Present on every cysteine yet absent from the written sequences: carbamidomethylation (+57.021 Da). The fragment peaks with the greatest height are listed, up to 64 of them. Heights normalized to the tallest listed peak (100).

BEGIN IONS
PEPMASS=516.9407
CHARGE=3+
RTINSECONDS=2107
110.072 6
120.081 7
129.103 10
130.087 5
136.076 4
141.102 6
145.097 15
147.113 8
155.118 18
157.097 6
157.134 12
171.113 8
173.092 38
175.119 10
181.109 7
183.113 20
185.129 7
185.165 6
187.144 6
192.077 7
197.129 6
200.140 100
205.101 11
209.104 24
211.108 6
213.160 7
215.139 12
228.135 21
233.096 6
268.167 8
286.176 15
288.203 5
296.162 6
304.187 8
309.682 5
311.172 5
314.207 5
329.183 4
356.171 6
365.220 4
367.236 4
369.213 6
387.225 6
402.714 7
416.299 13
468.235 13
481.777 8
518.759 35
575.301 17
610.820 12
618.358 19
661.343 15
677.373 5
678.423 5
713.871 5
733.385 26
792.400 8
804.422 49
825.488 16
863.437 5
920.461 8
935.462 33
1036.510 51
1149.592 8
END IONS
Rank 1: NLTAITMADSDKLR
Probability correct: 0.99
Alternative assignments: none
Precursor error: +1.6 ppm | Share of listed intensity explained: 70% | Cleavages seen: 11 of 13 | Protein match: peptidase Do (GPY51_09035, A0A6L9JHY0) | Position in protein: 153-166 | Protein's organism: Photorhabdus laumondii | Order not shown by the fragments: N1-L2, S10-D11
Ions assigned:
m/z 145.097: internal TA-CO
m/z 157.134: internal AI-CO
m/z 173.092: internal TA
m/z 175.119: y1+
m/z 185.129: internal AI
m/z 187.144: internal LT-CO
m/z 197.129: internal LT-H2O
m/z 200.140: a2+
m/z 205.101: internal TM-CO
m/z 211.108: b2-NH3+
m/z 215.139: internal LT
m/z 228.135: b2+
m/z 233.096: internal TM
m/z 268.167: internal LTA-H2O
m/z 286.176: internal LTA
m/z 288.203: y2+
m/z 309.682: y5++
m/z 311.172: b3-H2O+
m/z 329.183: b3+
m/z 387.225: internal TAIT
m/z 402.714: y7++
m/z 416.299: y3+
m/z 468.235: y8++
m/z 518.759: y9++
m/z 575.301: y10++
m/z 610.820: y11++
m/z 618.358: y5+
m/z 661.343: y12++
m/z 733.385: y6+
m/z 804.422: y7+
m/z 935.462: y8+
m/z 1036.510: y9+
m/z 1149.592: y10+
Looks chimeric with: LGADGNALFR, 2+, precursor 517.28. Ions: b2+ 171.113, y6+ 677.373, y7+ 792.400, y8+ 863.437, y9+ 920.461

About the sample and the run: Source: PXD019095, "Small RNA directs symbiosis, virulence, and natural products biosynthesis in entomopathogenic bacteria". Species: Photorhabdus laumondii. The peptides result from digestion with trypsin. Instrument = Q Exactive.